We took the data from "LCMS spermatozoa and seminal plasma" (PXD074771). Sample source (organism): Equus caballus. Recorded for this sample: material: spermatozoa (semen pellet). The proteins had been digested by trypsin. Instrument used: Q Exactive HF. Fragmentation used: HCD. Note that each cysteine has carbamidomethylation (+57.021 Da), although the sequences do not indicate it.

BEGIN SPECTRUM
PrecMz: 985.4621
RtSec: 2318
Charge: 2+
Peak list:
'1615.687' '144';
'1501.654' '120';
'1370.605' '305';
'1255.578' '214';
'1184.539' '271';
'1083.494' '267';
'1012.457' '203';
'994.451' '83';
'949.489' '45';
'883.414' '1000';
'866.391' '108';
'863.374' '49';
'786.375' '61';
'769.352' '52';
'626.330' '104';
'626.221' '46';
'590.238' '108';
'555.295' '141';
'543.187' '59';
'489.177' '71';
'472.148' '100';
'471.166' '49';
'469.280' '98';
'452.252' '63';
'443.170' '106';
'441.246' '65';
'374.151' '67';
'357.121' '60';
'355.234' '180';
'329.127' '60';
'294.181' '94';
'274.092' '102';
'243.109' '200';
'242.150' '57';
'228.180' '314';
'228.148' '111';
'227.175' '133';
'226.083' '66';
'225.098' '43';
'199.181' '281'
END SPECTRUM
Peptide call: LIQNMDATAEPCANFFK
Probability correct: 99%
Modifications: only the fixed ones; Chemical formula: C86H132N22O27S2; Calculated monoisotopic mass: 1968.9074 Da; From protein: Neprilysin (MME, F7B8E7); Measured neutral mass: 1968.910 Da; Stretches of unproven order: P11-C12, F16-K17
Peak identities: a2 199.181 | b2 227.175 | internal IQ 242.150 | internal QN 243.109 | y2 294.181 | internal PCA 329.127 | b3 355.234 | internal QNM 374.151 | y3 441.246 | internal PCAN 443.170 | b4-NH3 452.252 | b4 469.280 | internal QNMD 489.177 | y4 555.295 | internal PCANF 590.238 | y5 626.330 | b7-NH3 769.352 | b7 786.375 | y15-H2O(2+) 863.374 | y7-NH3 866.391 | y7 883.414 | y8-H2O 994.451 | y8 1012.457 | y9 1083.494 | y11 1255.578 | y12 1370.605 | y13 1501.654 | y14 1615.687